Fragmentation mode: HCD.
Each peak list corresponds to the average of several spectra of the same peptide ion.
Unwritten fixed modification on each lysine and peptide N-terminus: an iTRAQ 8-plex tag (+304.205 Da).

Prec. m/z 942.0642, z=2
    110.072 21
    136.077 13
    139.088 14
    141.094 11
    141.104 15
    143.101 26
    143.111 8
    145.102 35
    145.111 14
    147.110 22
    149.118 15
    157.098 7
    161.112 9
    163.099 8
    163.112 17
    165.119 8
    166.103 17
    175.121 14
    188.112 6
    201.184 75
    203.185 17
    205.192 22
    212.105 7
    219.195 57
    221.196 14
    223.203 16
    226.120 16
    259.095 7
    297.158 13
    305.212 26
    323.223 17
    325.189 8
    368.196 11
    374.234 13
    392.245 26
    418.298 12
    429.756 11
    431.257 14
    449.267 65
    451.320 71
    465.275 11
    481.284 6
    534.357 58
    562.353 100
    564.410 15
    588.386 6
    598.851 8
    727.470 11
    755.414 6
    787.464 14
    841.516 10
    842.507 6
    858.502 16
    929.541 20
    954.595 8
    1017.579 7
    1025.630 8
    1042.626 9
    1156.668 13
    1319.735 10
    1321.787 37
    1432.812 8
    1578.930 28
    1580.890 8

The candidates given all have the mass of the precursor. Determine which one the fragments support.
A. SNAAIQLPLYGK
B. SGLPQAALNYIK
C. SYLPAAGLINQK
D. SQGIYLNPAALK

B, SGLPQAALNYIK. A count of matched b and y ions gives 3 for A, 17 for B, 3 for C and 5 for D.

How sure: 99%
Ions assigned: 136.077 [Y immonium]; 226.120 [PQ internal]; 297.158 [PQA internal]; 305.212 [tag ion]; 368.196 [PQAA internal]; 392.245 [b1]; 431.257 [b2-H2O]; 449.267 [b2]; 451.320 [y1]; 481.284 [PQAAL internal]; 534.357 [a3]; 562.353 [b3]; 564.410 [y2]; 727.470 [y3]; 787.464 [b5]; 841.516 [y4]; 842.507 [y4+i]; 858.502 [b6]; 929.541 [b7]; 954.595 [y5]; 1025.630 [y6]; 1042.626 [b8]; 1156.668 [b9]; 1319.735 [b10]; 1321.787 [y9]; 1432.812 [b11]